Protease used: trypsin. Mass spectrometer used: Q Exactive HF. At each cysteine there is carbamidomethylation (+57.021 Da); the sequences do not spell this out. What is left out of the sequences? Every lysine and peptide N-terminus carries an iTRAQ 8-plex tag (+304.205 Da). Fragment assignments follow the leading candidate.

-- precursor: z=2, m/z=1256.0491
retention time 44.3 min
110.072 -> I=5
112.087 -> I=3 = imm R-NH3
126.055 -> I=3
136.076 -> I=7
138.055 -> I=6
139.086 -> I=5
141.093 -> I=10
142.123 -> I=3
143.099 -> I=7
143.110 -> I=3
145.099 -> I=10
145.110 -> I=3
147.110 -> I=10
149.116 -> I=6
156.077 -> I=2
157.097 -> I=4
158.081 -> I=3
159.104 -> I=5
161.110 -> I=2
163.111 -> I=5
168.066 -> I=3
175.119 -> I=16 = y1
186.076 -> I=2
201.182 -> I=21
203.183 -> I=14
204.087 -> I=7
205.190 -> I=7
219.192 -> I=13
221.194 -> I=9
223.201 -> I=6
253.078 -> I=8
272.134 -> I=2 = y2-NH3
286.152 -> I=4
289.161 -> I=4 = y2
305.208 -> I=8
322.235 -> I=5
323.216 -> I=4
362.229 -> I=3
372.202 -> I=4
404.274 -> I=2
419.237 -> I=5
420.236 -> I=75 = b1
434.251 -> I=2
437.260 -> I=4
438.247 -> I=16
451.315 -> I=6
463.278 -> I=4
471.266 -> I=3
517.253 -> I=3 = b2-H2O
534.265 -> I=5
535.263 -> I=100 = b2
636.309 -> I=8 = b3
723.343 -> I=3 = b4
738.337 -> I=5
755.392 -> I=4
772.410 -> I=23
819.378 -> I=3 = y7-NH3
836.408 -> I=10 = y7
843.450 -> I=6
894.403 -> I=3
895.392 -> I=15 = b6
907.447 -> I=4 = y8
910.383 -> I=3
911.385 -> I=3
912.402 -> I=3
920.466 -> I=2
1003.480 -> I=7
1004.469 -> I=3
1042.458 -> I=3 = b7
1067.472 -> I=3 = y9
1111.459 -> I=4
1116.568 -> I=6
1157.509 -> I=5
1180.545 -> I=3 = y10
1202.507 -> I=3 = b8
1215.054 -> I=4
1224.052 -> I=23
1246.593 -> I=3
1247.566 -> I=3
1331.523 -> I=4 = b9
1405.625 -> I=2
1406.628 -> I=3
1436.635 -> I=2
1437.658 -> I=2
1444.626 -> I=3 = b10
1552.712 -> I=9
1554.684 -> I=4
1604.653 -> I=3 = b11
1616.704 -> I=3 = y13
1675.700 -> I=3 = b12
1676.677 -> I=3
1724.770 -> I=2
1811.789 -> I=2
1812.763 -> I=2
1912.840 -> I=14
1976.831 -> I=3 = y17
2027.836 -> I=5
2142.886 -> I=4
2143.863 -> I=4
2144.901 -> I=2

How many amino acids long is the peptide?
Length: 19 residues.

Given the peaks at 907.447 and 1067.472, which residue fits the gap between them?
The separation is 160.025, consistent with cysteine (C) with carbamidomethylation at residue mass 160.031.

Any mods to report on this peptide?
Yes; deamidation on N2 and oxidation on P13.

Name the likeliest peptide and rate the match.
DN(+0.98)TSGDFCELCAP(+15.99)GFVMNR 99%

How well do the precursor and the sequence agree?
Since the calculated m/z is 1256.0482, the error works out to +0.7 ppm.

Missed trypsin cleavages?
None.